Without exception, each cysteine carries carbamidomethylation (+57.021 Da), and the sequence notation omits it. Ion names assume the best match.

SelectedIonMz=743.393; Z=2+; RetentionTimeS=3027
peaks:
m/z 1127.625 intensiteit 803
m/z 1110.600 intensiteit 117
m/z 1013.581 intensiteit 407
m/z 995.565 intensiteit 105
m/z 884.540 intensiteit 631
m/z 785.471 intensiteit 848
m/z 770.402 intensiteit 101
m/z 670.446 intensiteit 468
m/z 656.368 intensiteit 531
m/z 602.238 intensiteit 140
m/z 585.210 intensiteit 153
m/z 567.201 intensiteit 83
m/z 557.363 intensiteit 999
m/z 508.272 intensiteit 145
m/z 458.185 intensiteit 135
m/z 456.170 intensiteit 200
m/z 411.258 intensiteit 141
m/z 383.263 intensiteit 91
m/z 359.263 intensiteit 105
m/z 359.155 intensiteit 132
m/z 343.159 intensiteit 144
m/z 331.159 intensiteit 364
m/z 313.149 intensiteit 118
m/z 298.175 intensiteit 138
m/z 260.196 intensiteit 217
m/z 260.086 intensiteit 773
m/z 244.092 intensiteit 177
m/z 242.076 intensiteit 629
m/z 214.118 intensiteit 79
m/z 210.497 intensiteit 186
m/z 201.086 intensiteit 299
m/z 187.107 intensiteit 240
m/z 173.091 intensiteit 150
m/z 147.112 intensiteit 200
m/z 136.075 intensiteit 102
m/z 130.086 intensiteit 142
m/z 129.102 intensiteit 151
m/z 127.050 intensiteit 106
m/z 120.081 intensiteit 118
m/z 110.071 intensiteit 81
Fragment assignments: y1 147.112; y2 260.196; y3 359.263; y5 557.363; y6 670.446; y7 785.471; y8 884.540; y9 1013.581; y10 1127.625; b3 260.086; b4 359.155; b6 602.238; y1-H2O 129.102; y1-NH3 130.086; y9-H2O 995.565; y10-NH3 1110.600; b2-H2O 127.050; b3-H2O 242.076; b5-NH3 456.170; b6-NH3 585.210; a4 331.159; int VN 214.118; int NE 244.092; int PTV 298.175; int VNE 343.159; int LPTV 411.258; int DVNE 458.185
ID: GSDVNEVDLPTVIK - 99%
Modified residues: none; Elemental formula: C64H108N16O24; Bonds covered: 10 of 13; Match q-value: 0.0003; Observed mass: 1484.771 Da

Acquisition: Taxonomy: Actinia fragacea. Proteome survey of the sea anemone Actinia fragacea, comparing the venomous nematocyst extract with four tissues (acrorhagi, tentacles, mesenteric filaments, column) and mucus secretion. Nematocysts were isolated from pooled tentacles of specimen batches, and tissues and mucus were dissected from three specimens, to catalogue toxins, antimicrobial peptides and other bioactive proteins. Sample details: extract: SDT buffer protein extract, trypsin digest. Protein cleavage by trypsin. Data acquired on Q Exactive HF.